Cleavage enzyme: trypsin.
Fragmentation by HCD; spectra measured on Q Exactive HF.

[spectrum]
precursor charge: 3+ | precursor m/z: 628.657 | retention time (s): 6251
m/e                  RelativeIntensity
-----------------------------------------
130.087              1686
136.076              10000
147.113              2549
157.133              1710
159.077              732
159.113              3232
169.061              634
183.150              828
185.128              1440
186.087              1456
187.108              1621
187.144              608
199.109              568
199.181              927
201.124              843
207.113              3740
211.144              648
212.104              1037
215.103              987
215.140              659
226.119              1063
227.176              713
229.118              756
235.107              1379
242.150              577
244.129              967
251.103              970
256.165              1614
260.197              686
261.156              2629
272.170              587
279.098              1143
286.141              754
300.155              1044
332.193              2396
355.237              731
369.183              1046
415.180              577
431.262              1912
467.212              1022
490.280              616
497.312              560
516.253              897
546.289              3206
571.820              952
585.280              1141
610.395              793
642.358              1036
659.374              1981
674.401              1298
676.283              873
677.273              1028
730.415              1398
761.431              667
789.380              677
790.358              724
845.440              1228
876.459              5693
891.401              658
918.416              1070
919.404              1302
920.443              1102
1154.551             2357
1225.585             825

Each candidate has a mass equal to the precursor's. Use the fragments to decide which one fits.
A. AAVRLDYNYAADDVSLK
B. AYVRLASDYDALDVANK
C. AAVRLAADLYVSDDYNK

The answer is AYVRLASDYDALDVANK, option B. The b and y ion matches total 3 for A, 15 for B and 3 for C.

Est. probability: 99%
What each peak is:
130.09 → y1-NH3
136.08 → immonium Y
147.11 → y1
157.13 → internal LA-CO
159.08 → internal AS
185.13 → internal LA
186.09 → internal AN
187.11 → internal DV-CO
201.12 → internal LD-CO
207.11 → a2
215.10 → internal DV
229.12 → internal LD
235.11 → b2
244.13 → y2-NH3
251.10 → internal DY-CO
261.16 → y2
279.10 → internal DY
286.14 → internal DVA
300.16 → internal DAL
332.19 → y3
431.26 → y4
490.28 → b4
546.29 → y5
659.37 → y6
674.40 → b6
730.42 → y7
761.43 → b7
845.44 → y8
876.46 → b8
1154.55 → b10
1225.59 → b11